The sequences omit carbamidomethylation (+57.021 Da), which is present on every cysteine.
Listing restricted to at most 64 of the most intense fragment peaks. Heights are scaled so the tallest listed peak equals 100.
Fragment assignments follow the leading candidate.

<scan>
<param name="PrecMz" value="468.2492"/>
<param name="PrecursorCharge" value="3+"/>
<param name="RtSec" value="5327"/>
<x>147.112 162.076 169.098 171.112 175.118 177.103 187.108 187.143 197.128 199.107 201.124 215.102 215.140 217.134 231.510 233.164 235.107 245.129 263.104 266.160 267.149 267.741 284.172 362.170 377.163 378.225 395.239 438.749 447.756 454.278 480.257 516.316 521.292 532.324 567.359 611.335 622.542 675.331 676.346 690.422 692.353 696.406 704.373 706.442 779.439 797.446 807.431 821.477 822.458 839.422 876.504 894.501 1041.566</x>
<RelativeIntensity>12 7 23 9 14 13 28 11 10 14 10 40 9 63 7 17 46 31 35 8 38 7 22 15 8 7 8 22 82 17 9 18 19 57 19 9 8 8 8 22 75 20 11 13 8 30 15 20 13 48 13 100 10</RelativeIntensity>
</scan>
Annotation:
147.112: y(1) +K
284.172: y(2) +H
454.278: y(4) +GL
567.359: y(5) +I
696.406: y(6) +E
797.446: y(7) +T
894.501: y(8) +P
447.756: y(8)^2+
1041.566: y(9) +F
521.292: y(9)^2+
215.102: b(2) +VD
362.170: b(3) +F
266.160: y(2)-H2O
267.149: y(2)-NH3
779.439: y(7)-H2O
876.504: y(8)-H2O
438.749: y(8)-H2O^2+
187.108: a(2)
171.112: internal IG
199.107: internal PT
217.134: internal FP-CO
235.107: internal DF-CO
245.129: internal FP
263.104: internal DF
611.335: internal PTEIGL
Interpretation: VDFFPTEIGLHK
Probability correct: 0.99
Calculated monoisotopic mass: 1401.7293 Da
Error: -2.5 ppm
Matched intensity: 60%
Cleavages seen: 9 of 11
Protein: Protein-glutamine gamma-glutamyltransferase 2 (Tgm2, G3GXZ0)
Protein positions: 651-662
Taxon: Cricetulus griseus
Observed mass: 1401.726 Da
Order not fixed by the main ion series: V1-D2, G9-L10

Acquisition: The analysed material came from Cricetulus griseus. Sample details: strain: CHO-K1 (monoclonal antibody producing); material: cells; medium: SFM-II; treatment: 37 °C (no shift). Proteins were subjected to digestion with trypsin. Acquisition details: instrument Orbitrap Eclipse, fragmentation HCD.